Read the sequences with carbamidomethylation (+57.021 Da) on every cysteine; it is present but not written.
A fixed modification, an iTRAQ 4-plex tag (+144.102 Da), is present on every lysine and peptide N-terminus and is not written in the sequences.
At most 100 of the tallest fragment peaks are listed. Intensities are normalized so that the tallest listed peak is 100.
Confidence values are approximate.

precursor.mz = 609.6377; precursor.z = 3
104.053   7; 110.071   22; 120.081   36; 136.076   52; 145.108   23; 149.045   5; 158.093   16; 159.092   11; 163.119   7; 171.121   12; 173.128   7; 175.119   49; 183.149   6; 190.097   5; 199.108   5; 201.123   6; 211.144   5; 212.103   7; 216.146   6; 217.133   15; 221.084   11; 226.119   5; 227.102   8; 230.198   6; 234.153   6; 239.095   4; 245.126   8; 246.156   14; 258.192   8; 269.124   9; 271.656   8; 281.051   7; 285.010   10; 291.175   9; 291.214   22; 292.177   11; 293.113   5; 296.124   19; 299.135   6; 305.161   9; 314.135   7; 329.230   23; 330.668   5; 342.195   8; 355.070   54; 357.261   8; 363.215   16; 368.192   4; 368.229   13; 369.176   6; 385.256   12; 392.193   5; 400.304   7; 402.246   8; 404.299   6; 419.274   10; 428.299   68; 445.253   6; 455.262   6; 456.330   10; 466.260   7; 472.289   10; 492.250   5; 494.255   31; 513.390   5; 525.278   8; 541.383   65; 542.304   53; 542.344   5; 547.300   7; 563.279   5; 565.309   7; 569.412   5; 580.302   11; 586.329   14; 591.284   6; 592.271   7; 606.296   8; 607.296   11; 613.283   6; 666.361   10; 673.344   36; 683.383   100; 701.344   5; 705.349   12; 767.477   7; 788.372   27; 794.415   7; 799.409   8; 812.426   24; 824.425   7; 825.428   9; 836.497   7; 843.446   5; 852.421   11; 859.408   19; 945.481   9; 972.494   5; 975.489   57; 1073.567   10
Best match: FAMNPFYEPNSPIR (prob. 0.99)
PTMs: only the fixed ones | Formula: C82[13C]3H123N20[15N]O22S | Precursor error: -1.7 ppm | Backbone bonds with an ion: 11 of 13 | Measured neutral mass: 1825.891 Da
Fragment ions:
175.12	y1
385.26	y3
472.29	y4
586.33	y5
683.38	y6
342.20	y6 2+
812.43	y7
975.49	y8
292.18	b1
363.22	b2
494.26	b3
705.35	b5
852.42	b6
158.09	y1-NH3
368.23	y3-NH3
455.26	y4-NH3
666.36	y6-NH3
794.42	y7-H2O
466.26	a3
824.43	a6
299.14	internal PNS
104.05	M immonium
120.08	F immonium
136.08	Y immonium
145.11	tag ion

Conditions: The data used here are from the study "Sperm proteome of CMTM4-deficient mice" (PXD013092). Derived from Mus musculus. Experimental condition: material: sperm; itraq mix: Cmtm4 knockout and wild type. Proteins were digested with trypsin. Analysis was carried out on Q Exactive.